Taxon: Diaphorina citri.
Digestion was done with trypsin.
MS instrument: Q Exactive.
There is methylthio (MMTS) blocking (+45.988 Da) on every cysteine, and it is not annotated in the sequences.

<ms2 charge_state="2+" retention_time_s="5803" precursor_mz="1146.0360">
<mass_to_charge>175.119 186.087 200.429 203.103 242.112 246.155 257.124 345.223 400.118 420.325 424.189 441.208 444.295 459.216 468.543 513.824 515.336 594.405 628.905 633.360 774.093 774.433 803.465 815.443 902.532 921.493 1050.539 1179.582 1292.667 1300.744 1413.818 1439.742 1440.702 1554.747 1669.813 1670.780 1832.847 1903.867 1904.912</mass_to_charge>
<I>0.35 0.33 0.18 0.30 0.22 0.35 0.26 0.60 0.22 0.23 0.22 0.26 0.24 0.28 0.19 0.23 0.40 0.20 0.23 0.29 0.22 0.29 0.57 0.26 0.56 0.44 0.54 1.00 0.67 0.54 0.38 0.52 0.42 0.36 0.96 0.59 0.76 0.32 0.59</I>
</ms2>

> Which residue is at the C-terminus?
The residue is arginine (R).

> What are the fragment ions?
y1 +R = 175.119 | y2 +A = 246.155 | y3 +V = 345.223 | y4 +V = 444.295 | y5 +A = 515.336 | y7 +MQ = 774.433 | y8 +F = 921.493 | y9 +E = 1050.539 | y10 +E = 1179.582 | y11 +I = 1292.667 | y12 +F = 1439.742 | y13 +D = 1554.747 | y14 +D = 1669.813 | y15 +Y = 1832.847 | y16 +A = 1903.867 | b2 +TT = 203.103 | b5 +GQA = 459.216 | b3-18 = 242.112 | b5-18 = 441.208 | internal GQ = 186.087 | internal GQA = 257.124

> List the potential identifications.
- TTGQAYDDFIEEFMQAVVAR, confident

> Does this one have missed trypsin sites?
None were missed.

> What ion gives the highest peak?
The signal at m/z 1179.582 corresponds to y10, namely the last 10 residues (EEFMQAVVAR), charge 1+.

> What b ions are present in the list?
b2 and b5.

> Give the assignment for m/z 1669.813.
You are looking at y14 at m/z 1669.813, which corresponds to the last 14 residues (DDFIEEFMQAVVAR), charge 1+.